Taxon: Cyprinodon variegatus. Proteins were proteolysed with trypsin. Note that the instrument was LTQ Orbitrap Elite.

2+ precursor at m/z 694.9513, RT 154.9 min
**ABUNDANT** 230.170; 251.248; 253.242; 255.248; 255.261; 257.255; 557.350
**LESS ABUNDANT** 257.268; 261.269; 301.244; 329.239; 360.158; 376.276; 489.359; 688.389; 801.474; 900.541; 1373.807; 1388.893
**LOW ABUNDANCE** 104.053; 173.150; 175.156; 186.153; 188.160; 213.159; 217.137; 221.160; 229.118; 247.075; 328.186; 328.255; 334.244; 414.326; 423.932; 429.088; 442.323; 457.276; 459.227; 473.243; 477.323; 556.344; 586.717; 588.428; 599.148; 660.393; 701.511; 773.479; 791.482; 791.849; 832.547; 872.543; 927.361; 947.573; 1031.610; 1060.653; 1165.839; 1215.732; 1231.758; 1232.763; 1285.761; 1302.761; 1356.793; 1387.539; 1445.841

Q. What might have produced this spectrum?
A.
* [TMT6plex]-VIDMLVIK[TMT6plex] (confidence 99%)

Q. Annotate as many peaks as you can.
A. 376.276: y1 | 489.359: y2 | 588.428: y3 | 701.511: y4 | 832.547: y5 | 947.573: y6 | 1060.653: y7 | 329.239: b1 | 442.323: b2 | 557.350: b3 | 688.389: b4 | 801.474: b5 | 900.541: b6 | 301.244: a1 | 414.326: a2 | 660.393: a4 | 773.479: a5 | 872.543: a6 | 1388.893: parent | 360.158: internal IDM | 459.227: internal DMLV | 473.243: internal IDML | 104.053: Imm-M | 230.170: intact tag
Apparently also in the isolation window: [TMT6plex]-SK[TMT6plex]LEDIASAALAANAVSQVTK[TMT6plex] [z=4] - 477.323: y2 | 791.482: y5 | 1031.610: b5 | 1215.732: b7 | 1302.761: b8 | 1373.807: b9